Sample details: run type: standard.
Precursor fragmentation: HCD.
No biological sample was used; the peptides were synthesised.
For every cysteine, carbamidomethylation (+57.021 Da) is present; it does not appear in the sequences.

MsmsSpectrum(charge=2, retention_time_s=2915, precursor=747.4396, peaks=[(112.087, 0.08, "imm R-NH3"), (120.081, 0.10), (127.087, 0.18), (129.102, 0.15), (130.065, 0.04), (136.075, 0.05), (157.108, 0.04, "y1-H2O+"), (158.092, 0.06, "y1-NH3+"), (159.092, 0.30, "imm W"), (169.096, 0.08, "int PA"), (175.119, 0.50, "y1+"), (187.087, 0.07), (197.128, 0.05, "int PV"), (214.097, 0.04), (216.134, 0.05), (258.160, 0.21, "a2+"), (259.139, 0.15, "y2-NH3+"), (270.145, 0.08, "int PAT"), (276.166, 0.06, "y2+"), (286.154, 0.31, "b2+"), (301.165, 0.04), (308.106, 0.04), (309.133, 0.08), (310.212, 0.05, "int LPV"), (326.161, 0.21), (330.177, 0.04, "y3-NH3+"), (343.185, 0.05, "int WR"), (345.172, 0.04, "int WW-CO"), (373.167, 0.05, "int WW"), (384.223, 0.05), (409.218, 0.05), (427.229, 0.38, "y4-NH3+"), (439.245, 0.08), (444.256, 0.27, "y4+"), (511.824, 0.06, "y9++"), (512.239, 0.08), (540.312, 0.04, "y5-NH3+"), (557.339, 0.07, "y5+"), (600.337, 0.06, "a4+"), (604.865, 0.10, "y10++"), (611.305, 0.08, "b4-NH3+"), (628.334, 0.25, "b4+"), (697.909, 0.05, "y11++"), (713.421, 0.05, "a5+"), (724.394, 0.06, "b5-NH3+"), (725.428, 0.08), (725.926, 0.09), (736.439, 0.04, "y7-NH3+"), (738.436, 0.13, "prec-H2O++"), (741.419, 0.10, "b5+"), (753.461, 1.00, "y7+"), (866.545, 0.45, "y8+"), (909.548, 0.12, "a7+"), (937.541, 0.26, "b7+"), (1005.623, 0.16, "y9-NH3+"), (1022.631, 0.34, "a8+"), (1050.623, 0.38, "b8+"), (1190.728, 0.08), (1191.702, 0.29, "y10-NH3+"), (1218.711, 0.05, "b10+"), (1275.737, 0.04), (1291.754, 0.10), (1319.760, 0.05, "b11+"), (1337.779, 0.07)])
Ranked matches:
* VWWRLPVIPATR (0.99)
Formula: C73H112N20O14
Calculated monoisotopic mass: 1492.8667 Da
Precursor error: -1.4 ppm
Share of listed intensity explained: 79%
Backbone bonds with an ion: 9 of 11
Precursor neutral mass: 1492.865 Da